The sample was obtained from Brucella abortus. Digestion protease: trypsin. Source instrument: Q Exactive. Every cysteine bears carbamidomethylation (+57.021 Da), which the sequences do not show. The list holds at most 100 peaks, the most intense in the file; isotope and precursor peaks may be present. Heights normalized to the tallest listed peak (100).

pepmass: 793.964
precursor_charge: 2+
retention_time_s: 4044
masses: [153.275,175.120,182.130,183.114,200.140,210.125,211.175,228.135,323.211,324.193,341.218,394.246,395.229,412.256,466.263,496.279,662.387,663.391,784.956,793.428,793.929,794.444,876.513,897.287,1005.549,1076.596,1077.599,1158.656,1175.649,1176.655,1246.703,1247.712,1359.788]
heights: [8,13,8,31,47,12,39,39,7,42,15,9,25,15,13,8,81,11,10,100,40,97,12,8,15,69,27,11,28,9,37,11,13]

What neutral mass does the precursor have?
Multiplying (m/z − 1.00728) by 2 gives a neutral mass of 1585.913 Da.

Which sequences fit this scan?
- QVLAVAETLPVFATK: 0.99

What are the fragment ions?
mz,ion
200.140,a2
210.125,b2-18
228.135,b2
323.211,b3-18
324.193,b3-17
341.218,b3
394.246,b4-18
395.229,b4-17
412.256,b4
466.263,y4
662.387,y6
663.391,y6 isotope
784.956,prec-18^2+
876.513,y8
1005.549,y9
1076.596,y10
1077.599,y10 isotope
1158.656,y11-17
1175.649,y11
1176.655,y11 isotope
1246.703,y12
1247.712,y12 isotope
1359.788,y13

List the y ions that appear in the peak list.
y4, y6, y8, y9, y10, y11, y12 and y13.